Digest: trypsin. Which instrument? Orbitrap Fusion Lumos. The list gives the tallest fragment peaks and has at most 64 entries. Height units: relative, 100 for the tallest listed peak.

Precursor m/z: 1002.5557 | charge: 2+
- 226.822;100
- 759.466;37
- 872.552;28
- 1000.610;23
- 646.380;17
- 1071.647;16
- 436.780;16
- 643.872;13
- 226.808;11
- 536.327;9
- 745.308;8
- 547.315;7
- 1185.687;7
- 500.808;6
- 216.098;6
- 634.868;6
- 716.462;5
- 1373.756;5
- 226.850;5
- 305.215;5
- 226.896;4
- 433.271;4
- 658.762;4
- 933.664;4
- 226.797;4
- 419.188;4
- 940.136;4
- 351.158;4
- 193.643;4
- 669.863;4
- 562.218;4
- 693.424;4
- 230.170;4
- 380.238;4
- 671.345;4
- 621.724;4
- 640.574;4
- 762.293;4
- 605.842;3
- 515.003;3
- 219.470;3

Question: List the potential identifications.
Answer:
1. [TMTpro]-NQVLLQANTSVLSQAN: 0.98

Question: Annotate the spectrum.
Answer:
ion	m/z
intact tag	305.22
y(4)	419.19
b(2)	547.32
b(3)	646.38
b(4)	759.47
b(5)	872.55
b(6)	1000.61
b(7)	1071.65
b(8)	1185.69
b(10)	1373.76